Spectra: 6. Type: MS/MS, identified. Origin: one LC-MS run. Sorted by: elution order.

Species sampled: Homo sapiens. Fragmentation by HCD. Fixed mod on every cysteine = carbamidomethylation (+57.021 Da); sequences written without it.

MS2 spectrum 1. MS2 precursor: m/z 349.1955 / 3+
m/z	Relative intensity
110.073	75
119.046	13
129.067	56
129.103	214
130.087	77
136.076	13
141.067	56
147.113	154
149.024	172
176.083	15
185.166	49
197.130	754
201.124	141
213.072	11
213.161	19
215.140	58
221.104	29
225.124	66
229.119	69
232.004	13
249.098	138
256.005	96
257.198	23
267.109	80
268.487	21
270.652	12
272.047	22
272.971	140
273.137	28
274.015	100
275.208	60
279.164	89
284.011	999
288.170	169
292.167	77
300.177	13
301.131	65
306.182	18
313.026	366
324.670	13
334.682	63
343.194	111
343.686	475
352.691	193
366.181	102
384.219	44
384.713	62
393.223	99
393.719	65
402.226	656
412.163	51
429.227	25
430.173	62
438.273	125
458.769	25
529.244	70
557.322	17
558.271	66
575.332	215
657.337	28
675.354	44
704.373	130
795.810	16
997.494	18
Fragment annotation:
147.113  y1
275.208  y2
438.273  y3
575.332  y4
288.170  y4^2
704.373  y5
352.691  y5^2
402.226  y6^2
268.487  y6^3
458.769  y7^2
306.182  y7^3
129.103  y1-H2O
130.087  y1-NH3
257.198  y2-H2O
557.322  y4-H2O
343.686  y5-H2O^2
393.223  y6-H2O^2
225.124  b2-H2O
215.140  a2
343.194  parent-H2O^3
366.181  int. VEH
412.163  int. EHY-H2O
429.227  int. HYK
430.173  int. EHY
529.244  int. VEHY
558.271  int. EHYK
110.073  imm H
136.076  imm Y
Proposed peptide: ELVEHYKK, 99%
Bonds covered: 7 of 7
Neutral mass: 1044.565 Da
Residues whose order the peaks leave open: none

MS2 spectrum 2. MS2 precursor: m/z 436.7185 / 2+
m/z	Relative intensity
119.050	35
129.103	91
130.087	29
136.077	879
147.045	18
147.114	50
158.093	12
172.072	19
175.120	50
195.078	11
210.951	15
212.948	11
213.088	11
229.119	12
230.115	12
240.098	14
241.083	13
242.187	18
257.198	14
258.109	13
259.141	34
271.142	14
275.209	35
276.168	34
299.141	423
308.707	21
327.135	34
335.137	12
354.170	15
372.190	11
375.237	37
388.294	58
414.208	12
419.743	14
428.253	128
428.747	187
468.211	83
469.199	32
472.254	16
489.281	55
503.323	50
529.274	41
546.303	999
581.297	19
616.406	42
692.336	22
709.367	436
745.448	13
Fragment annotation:
175.120  y1
276.168  y2
375.237  y3
489.281  y4
546.303  y5
709.367  y6
327.135  b2
158.093  y1-NH3
259.141  y2-NH3
472.254  y4-NH3
529.274  y5-NH3
692.336  y6-NH3
299.141  a2
172.072  int. GN
271.142  int. GNV
335.137  int. YGN
372.190  int. GNVT
136.077  imm Y
Proposed peptide: YYGNVTR, 98%
Bonds covered: 6 of 6
Neutral mass: 871.422 Da
Residues whose order the peaks leave open: none

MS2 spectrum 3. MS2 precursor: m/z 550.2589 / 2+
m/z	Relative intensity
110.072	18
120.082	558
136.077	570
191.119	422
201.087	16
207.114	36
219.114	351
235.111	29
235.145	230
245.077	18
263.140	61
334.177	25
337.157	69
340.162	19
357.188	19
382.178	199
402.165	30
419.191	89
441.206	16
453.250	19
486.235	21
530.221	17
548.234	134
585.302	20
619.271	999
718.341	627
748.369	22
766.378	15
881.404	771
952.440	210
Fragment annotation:
419.191  y3
548.234  y4
619.271  y5
718.341  y6
881.404  y7
441.206  y7^2
952.440  y8
219.114  b2
382.178  b3
245.077  y2-H2O
402.165  y3-NH3
530.221  y4-H2O
191.119  a2
201.087  int. AE
207.114  int. AY-CO
235.111  int. AY
235.145  int. YV-CO
263.140  int. YV
334.177  int. AYV
357.188  int. AER
486.235  int. AERE
120.082  imm F
136.077  imm Y
Proposed peptide: FAYVAERED, 99%
Bonds covered: 6 of 8
Neutral mass: 1098.503 Da
Residues whose order the peaks leave open: R7-D9

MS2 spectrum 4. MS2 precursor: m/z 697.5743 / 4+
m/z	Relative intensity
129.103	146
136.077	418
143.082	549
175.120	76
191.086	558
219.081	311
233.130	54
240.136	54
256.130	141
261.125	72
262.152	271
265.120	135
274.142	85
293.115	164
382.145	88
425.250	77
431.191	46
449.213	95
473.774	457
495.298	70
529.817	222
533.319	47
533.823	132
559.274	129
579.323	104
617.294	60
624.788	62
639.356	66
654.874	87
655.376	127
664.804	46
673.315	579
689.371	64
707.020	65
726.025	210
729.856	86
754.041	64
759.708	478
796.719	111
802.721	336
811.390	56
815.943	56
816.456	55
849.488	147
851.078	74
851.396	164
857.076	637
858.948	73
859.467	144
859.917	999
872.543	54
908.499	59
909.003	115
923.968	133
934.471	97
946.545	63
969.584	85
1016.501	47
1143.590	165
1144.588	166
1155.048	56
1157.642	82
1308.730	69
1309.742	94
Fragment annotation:
175.120  y1
262.152  y2
617.294  y5
559.274  y10^2
624.788  y11^2
673.315  y12^2
449.213  y12^3
729.856  y13^2
811.390  y14^2
859.917  y15^2
923.968  y16^2
1016.501  y18^2
707.020  y19^3
726.025  y20^3
759.708  y21^3
802.721  y22^3
857.076  y23^3
219.081  b2
382.145  b3
664.804  y12-NH3^2
851.396  y15-NH3^2
191.086  a2
233.130  int. PY-CO
261.125  int. PY
265.120  int. YE-CO
293.115  int. YE
136.077  imm Y
Proposed peptide: SMYETGSGQKPYLPMGEASRPEESR, 99%
Bonds covered: 16 of 24
Neutral mass: 2786.268 Da
Residues whose order the peaks leave open: S1-M2, G8-Q9, G16-R20, P21-E23
Apparently also in the isolation window: SSVVSPSHPPPAPPLGSPPGPK, 3+, precursor 697.04. Ions: b3 274.142, y5 495.298, y9 849.488, y10 946.545, b12 1143.590, y14 1308.730

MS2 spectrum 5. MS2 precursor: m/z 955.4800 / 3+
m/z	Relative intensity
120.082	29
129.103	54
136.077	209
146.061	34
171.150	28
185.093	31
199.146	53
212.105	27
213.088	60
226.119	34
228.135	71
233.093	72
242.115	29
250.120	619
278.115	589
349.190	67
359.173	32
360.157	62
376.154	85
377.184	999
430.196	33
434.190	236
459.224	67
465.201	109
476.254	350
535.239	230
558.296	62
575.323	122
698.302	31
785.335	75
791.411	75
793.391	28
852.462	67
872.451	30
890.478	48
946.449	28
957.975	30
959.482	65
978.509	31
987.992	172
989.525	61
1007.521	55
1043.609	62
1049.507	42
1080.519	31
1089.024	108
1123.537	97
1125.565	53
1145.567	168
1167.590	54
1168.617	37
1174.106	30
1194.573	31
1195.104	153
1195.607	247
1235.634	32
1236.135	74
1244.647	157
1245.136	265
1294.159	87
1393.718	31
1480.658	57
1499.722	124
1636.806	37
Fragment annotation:
434.190  y5
535.239  y6
698.302  y7
785.335  y8
1123.537  y11
1194.573  y12
1499.722  y15
959.482  y19^2
987.992  y20^2
1089.024  y22^2
1145.567  y23^2
1195.104  y24^2
1294.159  y26^2
278.115  b2
377.184  b3
476.254  b4
575.323  b5
1244.647  b24^2
1080.519  y22-NH3^2
359.173  b3-H2O
360.157  b3-NH3
459.224  b4-NH3
558.296  b5-NH3
872.451  b8-H2O
1235.634  b24-H2O^2
1236.135  b24-NH3^2
250.120  a2
349.190  a3
171.150  int. VV-CO
185.093  int. PS
199.146  int. VV
226.119  int. PQ
242.115  int. GPS
136.077  imm Y
1195.607  y24^2 iso1
Proposed peptide: NYVVVLSDGPALHPAHAPQISYTGPSSS, 99%
Bonds covered: 15 of 27
Neutral mass: 2863.418 Da
Residues whose order the peaks leave open: N1-Y2, S7-D8, P10-H13, P14-H16, P18-I20, P25-S28

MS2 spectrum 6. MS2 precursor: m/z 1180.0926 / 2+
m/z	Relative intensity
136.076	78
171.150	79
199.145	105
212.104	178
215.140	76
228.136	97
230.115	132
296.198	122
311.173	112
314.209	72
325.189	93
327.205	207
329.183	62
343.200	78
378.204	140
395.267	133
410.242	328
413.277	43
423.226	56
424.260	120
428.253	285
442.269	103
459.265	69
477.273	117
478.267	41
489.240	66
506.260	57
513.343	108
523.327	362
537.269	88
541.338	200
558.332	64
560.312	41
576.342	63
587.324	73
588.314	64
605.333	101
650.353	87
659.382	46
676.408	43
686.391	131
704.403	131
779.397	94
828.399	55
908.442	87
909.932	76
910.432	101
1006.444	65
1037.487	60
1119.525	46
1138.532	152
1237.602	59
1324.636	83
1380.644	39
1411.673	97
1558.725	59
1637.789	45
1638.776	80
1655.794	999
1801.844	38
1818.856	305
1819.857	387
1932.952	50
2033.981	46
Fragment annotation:
423.226  y3
537.269  y4
650.353  y5
779.397  y6
908.442  y7
1037.487  y8
1138.532  y9
1237.602  y10
1324.636  y11
1411.673  y12
1558.725  y13
1655.794  y14
828.399  y14^2
1818.856  y15
909.932  y15^2
199.145  b2
327.205  b3
428.253  b4
541.338  b5
704.403  b6
1637.789  y14-H2O
1638.776  y14-NH3
1801.844  y15-NH3
410.242  b4-H2O
523.327  b5-H2O
686.391  b6-H2O
171.150  a2
513.343  a5
676.408  a6
212.104  int. QT-H2O
215.140  int. TL
228.136  int. VQ
230.115  int. QT
311.173  int. VQT-H2O
325.189  int. QTL-H2O
329.183  int. VQT
343.200  int. QTL
378.204  int. TLY
442.269  int. VQTL
506.260  int. QTLY
136.076  imm Y
910.432  y15^2 iso1
1819.857  y15 iso1
Proposed peptide: VVQTLYPFSSVTEEELNFEK, 99%
Bonds covered: 16 of 19
Neutral mass: 2358.171 Da
Residues whose order the peaks leave open: F18-K20